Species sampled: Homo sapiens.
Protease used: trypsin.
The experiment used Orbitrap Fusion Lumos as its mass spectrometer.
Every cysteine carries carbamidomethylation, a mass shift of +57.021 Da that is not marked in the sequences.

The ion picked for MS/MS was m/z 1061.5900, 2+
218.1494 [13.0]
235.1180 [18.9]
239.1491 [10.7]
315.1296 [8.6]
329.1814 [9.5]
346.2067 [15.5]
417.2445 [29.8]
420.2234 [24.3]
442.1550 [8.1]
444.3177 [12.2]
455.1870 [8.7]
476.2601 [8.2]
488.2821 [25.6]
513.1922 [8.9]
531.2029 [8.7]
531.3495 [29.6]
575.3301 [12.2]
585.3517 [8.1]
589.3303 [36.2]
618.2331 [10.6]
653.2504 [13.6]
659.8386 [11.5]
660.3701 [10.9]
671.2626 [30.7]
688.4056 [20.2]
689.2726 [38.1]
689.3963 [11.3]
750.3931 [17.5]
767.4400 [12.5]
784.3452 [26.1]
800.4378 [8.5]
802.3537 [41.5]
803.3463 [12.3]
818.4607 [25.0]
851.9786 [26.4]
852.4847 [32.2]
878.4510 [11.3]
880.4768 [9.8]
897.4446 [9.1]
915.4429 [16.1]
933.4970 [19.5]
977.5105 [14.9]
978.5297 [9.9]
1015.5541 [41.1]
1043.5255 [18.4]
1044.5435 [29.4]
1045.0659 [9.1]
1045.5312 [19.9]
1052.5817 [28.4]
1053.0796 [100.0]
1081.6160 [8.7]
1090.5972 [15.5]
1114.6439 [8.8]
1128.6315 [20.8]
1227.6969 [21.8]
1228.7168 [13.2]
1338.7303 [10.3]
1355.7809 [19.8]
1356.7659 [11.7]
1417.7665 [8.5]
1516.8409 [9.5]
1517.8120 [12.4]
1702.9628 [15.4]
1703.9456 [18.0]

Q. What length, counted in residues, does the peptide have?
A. 20 residues in total.

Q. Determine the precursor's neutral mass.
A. The calculation (m/z − 1.00728) × 2 returns 2121.165 Da.

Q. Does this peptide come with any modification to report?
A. Negative.

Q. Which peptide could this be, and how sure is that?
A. QKYPHLQVIGGNVVTAAQAK (confidence 0.99)

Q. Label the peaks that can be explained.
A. 218.1494 y2, 346.2067 y3, 417.2445 y4, 488.2821 y5, 589.3303 y6, 688.4056 y7, 1015.5541 y11, 1128.6315 y12, 1227.6969 y13, 1355.7809 y14, 1702.9628 y17, 851.9786 y17++, 933.4970 y18++, 420.2234 b3, 767.4400 b14++, 329.1814 y3-NH3, 1338.7303 y14-NH3, 239.1491 b2-H2O, 750.3931 b6-NH3, 878.4510 b7-NH3, 977.5105 b8-NH3, 1090.5972 b9-NH3, 659.8386 b12-NH3++, 1417.7665 b13-NH3, 1516.8409 b14-NH3, 880.4768 b17-NH3++, 1052.5817 precursor-H2O++, 1053.0796 precursor-NH3++, 235.1180 PH internal, 476.2601 PHLQ internal, 575.3301 PHLQV internal, 852.4847 y17++ isotope

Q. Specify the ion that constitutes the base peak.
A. The m/z 1053.0796 peak is precursor-NH3++, meaning the whole peptide after loss of ammonia.